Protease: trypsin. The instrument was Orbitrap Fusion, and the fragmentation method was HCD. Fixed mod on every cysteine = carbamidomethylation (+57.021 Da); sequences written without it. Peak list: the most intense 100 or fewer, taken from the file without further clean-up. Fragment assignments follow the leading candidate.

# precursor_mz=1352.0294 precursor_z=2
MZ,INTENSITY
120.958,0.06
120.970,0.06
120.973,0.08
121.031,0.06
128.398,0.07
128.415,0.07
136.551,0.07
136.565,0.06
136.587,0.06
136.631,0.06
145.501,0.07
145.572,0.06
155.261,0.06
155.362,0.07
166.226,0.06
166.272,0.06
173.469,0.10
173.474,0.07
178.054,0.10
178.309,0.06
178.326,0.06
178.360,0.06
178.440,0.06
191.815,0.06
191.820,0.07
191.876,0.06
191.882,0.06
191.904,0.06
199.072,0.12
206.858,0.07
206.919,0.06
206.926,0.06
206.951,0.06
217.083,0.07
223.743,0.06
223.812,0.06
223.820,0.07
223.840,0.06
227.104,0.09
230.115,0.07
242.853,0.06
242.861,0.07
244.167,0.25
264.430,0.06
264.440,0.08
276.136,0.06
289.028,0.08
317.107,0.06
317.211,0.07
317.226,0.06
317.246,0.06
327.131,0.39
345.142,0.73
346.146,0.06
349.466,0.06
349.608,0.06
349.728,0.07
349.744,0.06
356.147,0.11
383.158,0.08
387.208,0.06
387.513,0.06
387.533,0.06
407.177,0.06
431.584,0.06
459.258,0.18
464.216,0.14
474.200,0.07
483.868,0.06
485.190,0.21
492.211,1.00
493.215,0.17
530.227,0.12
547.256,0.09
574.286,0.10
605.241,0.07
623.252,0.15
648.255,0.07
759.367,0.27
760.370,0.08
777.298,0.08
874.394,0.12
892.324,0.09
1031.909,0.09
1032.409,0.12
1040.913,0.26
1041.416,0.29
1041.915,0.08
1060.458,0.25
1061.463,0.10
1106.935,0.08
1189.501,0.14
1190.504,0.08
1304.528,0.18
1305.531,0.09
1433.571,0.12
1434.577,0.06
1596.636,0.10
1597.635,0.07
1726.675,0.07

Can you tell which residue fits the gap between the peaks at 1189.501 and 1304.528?
Gap: 115.027 | Match: aspartate (D) | Residue mass: 115.027

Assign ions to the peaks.
492.211 b4, 345.142 b3, 327.131 b3-H2O, 1041.416 y19^2 isotope, 759.367 y8, 1040.913 y19^2, 1060.458 y11, 244.167 y2, 485.190 int PEEE, 459.258 y5, 1304.528 y13, 493.215 b4 isotope, 623.252 b5, 464.216 a4, 1189.501 y12, 1032.409 y19-H2O^2 isotope, 874.394 y9, 199.072 b2-H2O, 1433.571 y14, 356.147 int PEE, 574.286 y6, 1061.463 y11 isotope, 1596.636 y15, 227.104 int PE, 1031.909 y19-H2O^2, 1305.531 y13 isotope, 777.298 int PEEEYE, 760.370 y8 isotope, 1041.915 y19^2 2nd isotope, 1190.504 y12 isotope, 1597.635 y15 isotope, 230.115 int TQ, 474.200 b4-H2O, 217.083 b2, 605.241 b5-H2O, 648.255 int PEEEY, 1434.577 y14 isotope, 276.136 int QF, 407.177 int QFM, 346.146 b3 isotope

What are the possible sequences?
DTQFMPEEEYEDEGEDGQDGGTPK [0.99]

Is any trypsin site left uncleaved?
The peptide contains none.